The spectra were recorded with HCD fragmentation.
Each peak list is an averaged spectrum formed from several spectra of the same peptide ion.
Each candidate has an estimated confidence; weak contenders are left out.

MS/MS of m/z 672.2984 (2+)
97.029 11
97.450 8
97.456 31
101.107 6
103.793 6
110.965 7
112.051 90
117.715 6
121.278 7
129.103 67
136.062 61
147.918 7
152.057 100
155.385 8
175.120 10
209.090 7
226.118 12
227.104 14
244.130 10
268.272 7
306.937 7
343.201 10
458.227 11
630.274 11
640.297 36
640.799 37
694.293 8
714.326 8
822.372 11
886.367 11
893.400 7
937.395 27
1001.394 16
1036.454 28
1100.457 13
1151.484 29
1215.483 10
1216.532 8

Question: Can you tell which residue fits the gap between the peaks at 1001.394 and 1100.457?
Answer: The observed gap, 99.063, agrees with the residue mass of valine (V), 99.068.

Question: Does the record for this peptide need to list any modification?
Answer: Yes. Modification list: oxidation on M10.

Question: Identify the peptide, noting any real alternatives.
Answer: KDVDGDQTYM[+15.9949]R (high, 99%)

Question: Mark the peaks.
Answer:
- 101.107: a1+
- 175.120: y1+
- 226.118: b2-H2O+
- 227.104: b2-NH3+
- 244.130: b2+
- 343.201: b3+
- 458.227: b4+
- 630.274: b6+
- 640.297: p-CH4SO++
- 640.799: p-CH4SO++ isotope
- 714.326: y5+
- 822.372: y7-CH4SO+
- 886.367: y7+
- 937.395: y8-CH4SO+
- 1001.394: y8+
- 1100.457: y9+
- 1151.484: b10-H2O+
- 1215.483: y10+

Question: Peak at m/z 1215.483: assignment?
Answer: m/z 1215.483 corresponds to y10+, i.e. the last 10 residues (DVDGDQTYMR), charge 1+.

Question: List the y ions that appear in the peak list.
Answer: y1, y5, y7, y8, y9 and y10.

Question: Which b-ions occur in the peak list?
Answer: b2, b3, b4 and b6.